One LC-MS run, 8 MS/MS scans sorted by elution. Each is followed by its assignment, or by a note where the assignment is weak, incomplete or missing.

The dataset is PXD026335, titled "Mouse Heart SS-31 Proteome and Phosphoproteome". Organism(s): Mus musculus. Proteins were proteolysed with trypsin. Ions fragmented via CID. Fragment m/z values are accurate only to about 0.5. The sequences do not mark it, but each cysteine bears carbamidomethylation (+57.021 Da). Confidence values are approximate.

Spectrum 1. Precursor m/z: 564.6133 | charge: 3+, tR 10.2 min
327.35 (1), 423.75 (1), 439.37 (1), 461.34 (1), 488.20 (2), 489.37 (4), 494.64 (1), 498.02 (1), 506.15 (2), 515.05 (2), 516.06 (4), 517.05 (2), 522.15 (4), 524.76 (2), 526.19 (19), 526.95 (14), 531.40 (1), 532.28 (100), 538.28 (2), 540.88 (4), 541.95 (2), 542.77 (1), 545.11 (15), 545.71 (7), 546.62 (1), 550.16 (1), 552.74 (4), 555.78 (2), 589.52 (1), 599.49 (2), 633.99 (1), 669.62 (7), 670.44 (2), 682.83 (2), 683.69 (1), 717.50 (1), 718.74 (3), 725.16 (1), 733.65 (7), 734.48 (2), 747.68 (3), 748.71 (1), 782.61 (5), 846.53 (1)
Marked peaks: 599.49 y10 2+, 782.61 y13 2+ +KAS[Phospho], 669.62 y12-H3PO4 2+, 733.65 y13-H3PO4 2+, 532.28 precursor-H3PO4 3+
ID: KKAS[Phospho]LTHEQQQSAR
Certainty: good, 95%
Chemical formula: C66H115N24O26P
Share of listed intensity explained: 50%
Order taken from the database: K2-S4, L5-R14

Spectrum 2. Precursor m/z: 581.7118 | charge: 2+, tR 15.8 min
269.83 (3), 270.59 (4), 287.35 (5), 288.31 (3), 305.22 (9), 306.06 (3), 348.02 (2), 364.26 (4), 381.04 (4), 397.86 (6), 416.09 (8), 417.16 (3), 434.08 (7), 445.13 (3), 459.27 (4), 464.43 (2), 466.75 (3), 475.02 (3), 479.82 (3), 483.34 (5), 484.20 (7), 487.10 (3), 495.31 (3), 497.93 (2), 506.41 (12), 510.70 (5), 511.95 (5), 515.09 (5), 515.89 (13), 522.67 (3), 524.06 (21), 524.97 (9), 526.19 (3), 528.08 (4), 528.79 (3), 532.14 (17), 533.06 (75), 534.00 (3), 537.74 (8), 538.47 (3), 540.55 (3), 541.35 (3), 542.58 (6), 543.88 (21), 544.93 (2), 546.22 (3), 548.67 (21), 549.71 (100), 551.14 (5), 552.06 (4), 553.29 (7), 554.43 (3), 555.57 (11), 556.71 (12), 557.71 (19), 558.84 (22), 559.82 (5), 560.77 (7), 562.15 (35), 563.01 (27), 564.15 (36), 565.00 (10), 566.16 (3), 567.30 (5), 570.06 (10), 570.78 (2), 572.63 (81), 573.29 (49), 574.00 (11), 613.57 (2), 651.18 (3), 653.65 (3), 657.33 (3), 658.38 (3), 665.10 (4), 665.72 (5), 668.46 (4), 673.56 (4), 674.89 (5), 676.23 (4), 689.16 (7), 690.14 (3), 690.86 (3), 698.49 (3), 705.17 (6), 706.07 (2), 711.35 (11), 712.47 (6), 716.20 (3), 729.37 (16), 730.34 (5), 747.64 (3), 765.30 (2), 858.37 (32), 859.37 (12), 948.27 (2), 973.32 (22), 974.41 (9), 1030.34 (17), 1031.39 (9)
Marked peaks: 305.22 y3 +DGN, 434.08 y4 +E, 495.31 b4, 729.37 b6 +SF, 858.37 b7 +E, 973.32 b8 +D, 1030.34 b9 +G, 515.89 b9 2+, 484.20 b5-H3PO4, 711.35 b6-H2O, 564.15 b5-H2O or y5-NH3, 533.06 precursor-H3PO4 2+, 572.63 precursor-H2O 2+, 712.47 b6-H2O isotope, 730.34 b6 isotope, 859.37 b7 isotope, 974.41 b8 isotope, 1031.39 b9 isotope
ID: RNS[Phospho]GSFEDGN
Certainty: good, 95%
Chemical formula: C42H64N15O22P
Share of listed intensity explained: 36%
Order taken from the database: R1-G4, S5-F6

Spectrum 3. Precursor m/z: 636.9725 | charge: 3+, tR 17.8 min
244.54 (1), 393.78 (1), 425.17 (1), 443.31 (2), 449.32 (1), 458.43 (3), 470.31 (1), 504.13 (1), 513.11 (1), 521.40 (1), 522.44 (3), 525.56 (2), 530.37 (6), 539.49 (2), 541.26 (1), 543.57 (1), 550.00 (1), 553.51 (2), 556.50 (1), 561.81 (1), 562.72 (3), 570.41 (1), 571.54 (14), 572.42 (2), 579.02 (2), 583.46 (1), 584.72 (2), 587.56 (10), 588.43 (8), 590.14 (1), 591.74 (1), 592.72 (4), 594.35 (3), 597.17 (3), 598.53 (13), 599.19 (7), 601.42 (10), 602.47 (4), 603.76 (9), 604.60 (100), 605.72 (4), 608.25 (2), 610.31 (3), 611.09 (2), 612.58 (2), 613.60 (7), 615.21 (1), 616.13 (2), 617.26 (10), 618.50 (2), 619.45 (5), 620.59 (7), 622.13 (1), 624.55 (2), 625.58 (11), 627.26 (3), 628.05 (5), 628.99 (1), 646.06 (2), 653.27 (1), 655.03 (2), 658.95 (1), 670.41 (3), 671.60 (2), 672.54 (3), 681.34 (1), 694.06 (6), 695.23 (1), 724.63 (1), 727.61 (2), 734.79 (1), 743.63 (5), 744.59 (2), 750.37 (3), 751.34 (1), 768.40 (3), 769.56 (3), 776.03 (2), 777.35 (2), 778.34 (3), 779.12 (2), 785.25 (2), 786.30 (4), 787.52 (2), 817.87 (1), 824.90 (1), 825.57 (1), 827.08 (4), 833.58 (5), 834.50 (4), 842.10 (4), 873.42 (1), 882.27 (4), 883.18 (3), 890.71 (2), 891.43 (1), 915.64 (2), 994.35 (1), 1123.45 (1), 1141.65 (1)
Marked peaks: 443.31 y4, 530.37 y5 +S, 601.42 y6 +A, 672.54 y7 +A, 458.43 y9 2+ +EN, 571.54 y11 2+ +PE, 694.06 y14 2+ +SGT, 743.63 y15 2+ +V, 827.08 y16 2+ +S[Phospho], 610.31 b5, 619.45 b11 2+, 655.03 b12 2+ +A, 842.10 y17-H3PO4 2+, 670.41 b7-H3PO4, 750.37 b7-H2O, 604.60 precursor-H3PO4 3+, 602.47 y6 isotope, 751.34 b7-H2O isotope
ID: KQS[Phospho]VSGTPEENAASAKPK
Certainty: good, 95%
Chemical formula: C76H130N23O32P
Share of listed intensity explained: 44%
Order taken from the database: K1-Q2, G6-T7, P8-E9, E10-N11, A15-K18

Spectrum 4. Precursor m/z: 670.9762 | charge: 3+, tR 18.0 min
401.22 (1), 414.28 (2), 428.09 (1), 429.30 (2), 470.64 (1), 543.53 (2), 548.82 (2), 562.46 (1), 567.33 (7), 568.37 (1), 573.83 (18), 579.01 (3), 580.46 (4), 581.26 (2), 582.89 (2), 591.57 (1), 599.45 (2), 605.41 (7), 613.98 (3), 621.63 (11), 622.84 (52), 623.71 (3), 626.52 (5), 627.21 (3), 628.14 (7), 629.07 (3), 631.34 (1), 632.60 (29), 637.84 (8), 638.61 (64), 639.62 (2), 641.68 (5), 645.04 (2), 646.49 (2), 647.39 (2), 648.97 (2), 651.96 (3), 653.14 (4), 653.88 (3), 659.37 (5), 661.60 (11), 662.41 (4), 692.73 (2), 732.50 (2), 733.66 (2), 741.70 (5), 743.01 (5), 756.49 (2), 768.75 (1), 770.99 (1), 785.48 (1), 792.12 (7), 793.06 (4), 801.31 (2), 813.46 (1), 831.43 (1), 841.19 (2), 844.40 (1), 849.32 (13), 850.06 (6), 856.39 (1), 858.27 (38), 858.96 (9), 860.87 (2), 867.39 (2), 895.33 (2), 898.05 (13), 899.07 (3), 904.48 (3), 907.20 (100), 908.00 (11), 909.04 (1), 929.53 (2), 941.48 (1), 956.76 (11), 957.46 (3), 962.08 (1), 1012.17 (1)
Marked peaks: 849.32 y14 2+, 907.20 y15 2+ +D, 956.76 y16 2+ +V, 429.30 b4, 659.37 b6 +TE, 756.49 b7 +P, 613.98 b11 2+, 904.48 b15 2+, 743.01 y13-H3PO4 2+, 858.27 y15-H3PO4 2+, 898.05 y15-H2O 2+, 638.61 precursor-H3PO4 3+
ID: VVDDTEPVRQSS[Phospho]EREGK
Certainty: tentative, 60%
Close rivals: VVDDTEPVRQS[Phospho]SEREGK, speculative, 35%

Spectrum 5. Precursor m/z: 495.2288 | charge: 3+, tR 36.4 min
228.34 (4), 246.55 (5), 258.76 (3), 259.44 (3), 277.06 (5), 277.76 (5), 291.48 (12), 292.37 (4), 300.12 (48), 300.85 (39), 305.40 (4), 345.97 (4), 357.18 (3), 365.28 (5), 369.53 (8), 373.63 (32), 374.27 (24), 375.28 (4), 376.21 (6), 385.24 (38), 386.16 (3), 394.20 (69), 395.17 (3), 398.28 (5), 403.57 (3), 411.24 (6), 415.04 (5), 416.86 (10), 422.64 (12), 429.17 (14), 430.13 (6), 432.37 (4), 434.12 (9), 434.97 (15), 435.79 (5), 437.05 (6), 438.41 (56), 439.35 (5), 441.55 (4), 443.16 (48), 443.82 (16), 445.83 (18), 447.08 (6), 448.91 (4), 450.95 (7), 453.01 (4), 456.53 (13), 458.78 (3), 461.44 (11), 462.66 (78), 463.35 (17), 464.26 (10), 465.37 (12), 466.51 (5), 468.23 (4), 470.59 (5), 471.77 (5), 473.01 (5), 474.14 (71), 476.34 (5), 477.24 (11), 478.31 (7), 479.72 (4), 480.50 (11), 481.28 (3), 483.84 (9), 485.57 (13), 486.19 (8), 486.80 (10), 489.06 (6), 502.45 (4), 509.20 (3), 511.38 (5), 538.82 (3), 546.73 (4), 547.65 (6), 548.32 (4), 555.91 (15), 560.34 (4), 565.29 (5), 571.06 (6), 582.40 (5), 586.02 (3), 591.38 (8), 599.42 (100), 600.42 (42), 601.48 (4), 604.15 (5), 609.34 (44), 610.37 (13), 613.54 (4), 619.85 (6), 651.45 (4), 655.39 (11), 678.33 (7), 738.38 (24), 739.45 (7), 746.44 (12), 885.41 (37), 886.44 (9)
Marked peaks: 374.27 y3 +QAR, 599.42 y5 +PQ, 746.44 y6 +M[Oxidation], 373.63 y6 2+, 438.41 y7 2+ +E, 609.34 b5, 738.38 b6 +E, 885.41 b7 +M[Oxidation], 443.16 b7 2+, 555.91 b9 2+ +PQ, 398.28 b4-H3PO4, 511.38 b5-H3PO4, 591.38 b5-H2O, 394.20 b7-H3PO4 2+, 655.39 b11 2+ or y11-H2O 2+, 462.66 precursor-H3PO4 3+, 375.28 y3 isotope, 600.42 y5 isotope, 610.37 b5 isotope, 739.45 b6 isotope, 886.44 b7 isotope
ID: RAS[Phospho]TIEM[Oxidation]PQQAR
Certainty: good, 90%
Close rivals: RAST[Phospho]IEM[Oxidation]PQQAR, speculative, 5%
Chemical formula: C56H99N20O23PS
Share of listed intensity explained: 48%
Order taken from the database: R1-I5, P8-Q9, Q10-R12

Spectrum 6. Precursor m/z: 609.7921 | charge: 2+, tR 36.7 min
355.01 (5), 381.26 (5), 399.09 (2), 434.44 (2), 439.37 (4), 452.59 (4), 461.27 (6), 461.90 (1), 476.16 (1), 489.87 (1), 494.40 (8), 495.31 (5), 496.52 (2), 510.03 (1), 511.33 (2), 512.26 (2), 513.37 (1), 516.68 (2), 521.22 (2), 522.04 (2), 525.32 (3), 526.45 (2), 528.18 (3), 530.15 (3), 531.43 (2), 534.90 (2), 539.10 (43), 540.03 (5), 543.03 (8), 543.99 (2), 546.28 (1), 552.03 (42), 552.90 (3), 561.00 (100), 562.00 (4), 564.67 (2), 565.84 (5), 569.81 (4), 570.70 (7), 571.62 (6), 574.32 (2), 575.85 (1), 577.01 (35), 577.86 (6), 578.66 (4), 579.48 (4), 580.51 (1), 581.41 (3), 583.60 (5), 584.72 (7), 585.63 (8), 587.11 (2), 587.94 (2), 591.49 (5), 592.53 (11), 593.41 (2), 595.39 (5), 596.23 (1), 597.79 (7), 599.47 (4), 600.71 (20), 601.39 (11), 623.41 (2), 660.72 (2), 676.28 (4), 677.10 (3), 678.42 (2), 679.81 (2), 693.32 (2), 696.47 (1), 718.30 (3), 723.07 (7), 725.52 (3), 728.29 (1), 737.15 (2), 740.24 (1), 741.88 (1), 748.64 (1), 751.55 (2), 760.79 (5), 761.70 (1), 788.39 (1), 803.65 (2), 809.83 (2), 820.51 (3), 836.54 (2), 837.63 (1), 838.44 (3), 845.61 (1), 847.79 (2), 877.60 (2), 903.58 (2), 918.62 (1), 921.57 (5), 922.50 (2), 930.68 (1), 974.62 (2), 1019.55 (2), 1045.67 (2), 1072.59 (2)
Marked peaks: 381.26 y3 +SFK, 494.40 y4 +L, 623.41 y5 +E, 751.55 y6 +K, 838.44 b7, 921.57 y8-H3PO4, 561.00 precursor-H3PO4 2+, 600.71 precursor-H2O 2+, 922.50 y8-H3PO4 isotope
ID: AQTS[Phospho]KELSFK
Certainty: good, 85%
Close rivals: AQT[Phospho]SKELSFK, speculative, 15%
Chemical formula: C50H84N13O20P
Share of listed intensity explained: 28%
Order taken from the database: A1-S4, S8-K10

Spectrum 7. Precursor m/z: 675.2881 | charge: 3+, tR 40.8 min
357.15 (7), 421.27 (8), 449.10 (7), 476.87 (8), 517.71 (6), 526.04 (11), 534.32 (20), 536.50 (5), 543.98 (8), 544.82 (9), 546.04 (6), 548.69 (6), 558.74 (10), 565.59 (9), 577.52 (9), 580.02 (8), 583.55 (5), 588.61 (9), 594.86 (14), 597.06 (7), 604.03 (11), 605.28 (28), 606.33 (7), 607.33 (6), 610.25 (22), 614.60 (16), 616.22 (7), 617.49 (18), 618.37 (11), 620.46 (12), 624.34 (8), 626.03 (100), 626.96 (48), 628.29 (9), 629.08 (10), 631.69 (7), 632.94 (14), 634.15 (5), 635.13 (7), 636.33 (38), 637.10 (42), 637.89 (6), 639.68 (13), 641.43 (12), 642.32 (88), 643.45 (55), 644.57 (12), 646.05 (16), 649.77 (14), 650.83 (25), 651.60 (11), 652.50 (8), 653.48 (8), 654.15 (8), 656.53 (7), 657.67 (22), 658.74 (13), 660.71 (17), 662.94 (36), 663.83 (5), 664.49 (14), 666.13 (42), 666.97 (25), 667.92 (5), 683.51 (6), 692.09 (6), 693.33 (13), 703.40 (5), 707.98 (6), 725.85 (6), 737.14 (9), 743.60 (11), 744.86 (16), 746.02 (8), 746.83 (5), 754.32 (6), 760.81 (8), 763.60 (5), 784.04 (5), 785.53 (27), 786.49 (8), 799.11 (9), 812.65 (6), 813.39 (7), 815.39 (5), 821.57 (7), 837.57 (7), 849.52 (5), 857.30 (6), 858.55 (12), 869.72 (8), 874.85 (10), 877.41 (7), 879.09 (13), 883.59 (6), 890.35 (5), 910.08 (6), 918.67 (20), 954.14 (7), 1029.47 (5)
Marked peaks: 421.27 y3 +M[Oxidation]VR, 534.32 y4 +I, 605.28 y5 +A, 785.53 y14 2+, 918.67 y16 2+ +S[Phospho]V, 1029.47 b9, 558.74 b10 2+ +S, 646.05 b12 2+ +SS, 357.15 b4-H3PO4, 642.32 precursor-H3PO4 3+, 606.33 y5 isotope
ID: STS[Phospho]VDDTDKSSSEAIM[Oxidation]VR
Certainty: tentative, 50%
Close rivals: S[Phospho]TSVDDTDKSSSEAIM[Oxidation]VR, speculative, 20%; ST[Phospho]SVDDTDKSSSEAIM[Oxidation]VR, speculative, 10%

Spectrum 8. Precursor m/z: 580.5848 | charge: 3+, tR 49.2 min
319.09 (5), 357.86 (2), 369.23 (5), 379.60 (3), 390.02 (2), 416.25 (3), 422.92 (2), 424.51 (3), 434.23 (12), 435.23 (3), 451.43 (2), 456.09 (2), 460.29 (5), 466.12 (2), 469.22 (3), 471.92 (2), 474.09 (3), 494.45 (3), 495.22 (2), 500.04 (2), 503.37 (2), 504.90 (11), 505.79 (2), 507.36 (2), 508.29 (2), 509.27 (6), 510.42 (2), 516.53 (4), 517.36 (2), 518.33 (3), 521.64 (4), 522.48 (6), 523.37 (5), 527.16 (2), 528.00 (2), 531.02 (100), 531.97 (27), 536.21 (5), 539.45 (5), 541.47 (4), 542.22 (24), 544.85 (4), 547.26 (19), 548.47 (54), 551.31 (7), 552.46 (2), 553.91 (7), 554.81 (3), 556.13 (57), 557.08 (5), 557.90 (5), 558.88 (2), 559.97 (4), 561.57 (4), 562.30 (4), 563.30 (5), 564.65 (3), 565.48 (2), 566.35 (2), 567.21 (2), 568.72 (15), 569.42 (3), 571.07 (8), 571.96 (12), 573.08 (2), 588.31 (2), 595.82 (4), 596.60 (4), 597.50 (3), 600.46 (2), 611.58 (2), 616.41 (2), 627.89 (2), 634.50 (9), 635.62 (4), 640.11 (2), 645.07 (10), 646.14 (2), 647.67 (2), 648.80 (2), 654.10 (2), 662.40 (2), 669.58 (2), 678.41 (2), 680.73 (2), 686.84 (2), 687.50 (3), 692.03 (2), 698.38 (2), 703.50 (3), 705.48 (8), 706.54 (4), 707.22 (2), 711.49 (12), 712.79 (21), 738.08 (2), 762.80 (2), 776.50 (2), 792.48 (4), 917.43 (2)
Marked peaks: 434.23 y4, 547.26 y5 +I, 634.50 y6 +S, 705.48 y7 +A, 711.49 b13 2+, 504.90 b10-H3PO4 2+, 645.07 b12-H2O 2+, 662.40 b13-H3PO4 2+, 435.23 y4 isotope, 635.62 y6 isotope, 706.54 y7 isotope
ID: S[Phospho]RTASLTS[Phospho]AASIDGSR
Certainty: speculative, 20%
Close rivals: S[Phospho]RTAS[Phospho]LTSAASIDGSR, speculative, 20%; SRTAS[Phospho]LTS[Phospho]AASIDGSR, speculative, 10%; S[Phospho]RTASLT[Phospho]SAASIDGSR, speculative, 10%